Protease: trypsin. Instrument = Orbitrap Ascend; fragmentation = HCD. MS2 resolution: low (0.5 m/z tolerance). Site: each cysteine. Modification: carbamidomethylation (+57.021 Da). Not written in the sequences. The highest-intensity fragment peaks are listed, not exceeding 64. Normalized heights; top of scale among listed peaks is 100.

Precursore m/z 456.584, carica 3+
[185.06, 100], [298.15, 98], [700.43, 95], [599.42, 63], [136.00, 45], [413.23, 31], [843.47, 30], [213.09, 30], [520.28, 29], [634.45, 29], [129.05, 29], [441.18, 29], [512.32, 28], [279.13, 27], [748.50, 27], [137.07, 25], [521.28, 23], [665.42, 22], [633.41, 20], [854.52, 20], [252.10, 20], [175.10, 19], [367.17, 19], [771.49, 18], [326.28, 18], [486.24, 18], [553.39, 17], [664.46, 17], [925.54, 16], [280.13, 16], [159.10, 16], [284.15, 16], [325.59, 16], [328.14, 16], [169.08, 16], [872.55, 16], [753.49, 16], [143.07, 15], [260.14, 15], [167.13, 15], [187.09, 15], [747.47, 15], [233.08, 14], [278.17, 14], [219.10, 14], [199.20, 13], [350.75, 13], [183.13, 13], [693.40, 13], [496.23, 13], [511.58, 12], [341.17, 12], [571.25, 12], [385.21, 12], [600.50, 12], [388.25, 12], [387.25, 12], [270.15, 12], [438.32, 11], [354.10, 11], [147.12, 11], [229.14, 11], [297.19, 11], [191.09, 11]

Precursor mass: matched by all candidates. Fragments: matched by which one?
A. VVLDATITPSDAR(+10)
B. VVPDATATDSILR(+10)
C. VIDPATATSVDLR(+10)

C
Ion types: b and y; matched: 8 for A, 4 for B and 14 for C.

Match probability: 0.99
Identified fragments: y1-18 = 167.13; y1 = 185.06; b2 = 213.09; y2 = 298.15; b3 = 328.14; y6^2 = 350.75; b8^2 = 385.21; y3 = 413.23; b5 = 496.23; y4 = 512.32; y5 = 599.42; y5 13C = 600.50; y6 = 700.43; y7 = 771.49; y8 = 872.55